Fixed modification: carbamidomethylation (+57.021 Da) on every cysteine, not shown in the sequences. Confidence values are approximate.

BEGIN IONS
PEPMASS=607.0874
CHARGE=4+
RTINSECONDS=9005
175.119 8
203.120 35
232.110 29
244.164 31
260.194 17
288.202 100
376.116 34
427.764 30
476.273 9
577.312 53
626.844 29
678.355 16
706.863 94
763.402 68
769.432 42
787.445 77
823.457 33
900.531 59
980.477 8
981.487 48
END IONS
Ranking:
  LRVPYGTLLCVSDKPLHSEIK, probability 90%
Modified residues: only the fixed ones
Molecular formula: C109H181N29O31S
Monoisotopic mass: 2424.3199 Da
Bond coverage: 8 of 20
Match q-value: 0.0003
Protein match: AMP nucleosidase (amn, Q88DP5)
Protein positions: 419-439
Observed mass: 2424.320 Da
Stretches of unproven order: L1-T7, S12-K14, P15-H17, S18-E19, I20-K21
Fragment assignments: 260.194 y2+; 476.273 y4+; 577.312 y10++; 626.844 y11++; 706.863 y12++; 763.402 y13++; 769.432 b7-H2O+; 787.445 b7+; 823.457 y7+; 900.531 b8+

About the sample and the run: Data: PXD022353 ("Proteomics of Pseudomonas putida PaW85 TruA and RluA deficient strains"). Species of origin: Pseudomonas putida KT2440. Experimental condition: strain: PaW85 (KT2440 isogenic); material: whole cells; genotype: truA deletion; medium: M9 glucose + casamino acids; time: mid-log phase. Cleavage enzyme: trypsin. Instrument | LTQ Orbitrap XL.